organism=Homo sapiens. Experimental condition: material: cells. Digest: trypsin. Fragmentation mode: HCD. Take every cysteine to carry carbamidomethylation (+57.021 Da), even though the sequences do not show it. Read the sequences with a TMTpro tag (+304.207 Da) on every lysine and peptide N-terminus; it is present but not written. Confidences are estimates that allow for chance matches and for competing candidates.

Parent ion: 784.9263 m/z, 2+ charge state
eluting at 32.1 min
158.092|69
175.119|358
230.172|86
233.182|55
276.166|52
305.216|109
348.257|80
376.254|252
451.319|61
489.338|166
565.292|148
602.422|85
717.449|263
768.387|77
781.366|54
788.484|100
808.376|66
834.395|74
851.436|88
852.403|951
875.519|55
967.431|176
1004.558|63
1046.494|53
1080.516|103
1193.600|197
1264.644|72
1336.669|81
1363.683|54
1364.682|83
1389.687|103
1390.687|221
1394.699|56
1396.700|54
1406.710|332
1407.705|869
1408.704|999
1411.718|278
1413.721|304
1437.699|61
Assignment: ALLDASETTSTR
Match confidence: confident, 99%
Mass error: +0.2 ppm
Matched intensity: 45%
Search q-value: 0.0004
Measured neutral mass: 1567.838 Da
Residues the ladder does not order: T8-S10
Assigned peaks: 175.12 = y1 | 276.17 = y2 | 565.29 = y5 | 781.37 = y7 | 852.40 = y8 | 967.43 = y9 | 1080.52 = y10 | 1193.60 = y11 | 376.25 = b1 | 489.34 = b2 | 602.42 = b3 | 717.45 = b4 | 788.48 = b5 | 875.52 = b6 | 1004.56 = b7 | 158.09 = y1-NH3 | 834.40 = y8-H2O | 348.26 = a1 | 305.22 = intact tag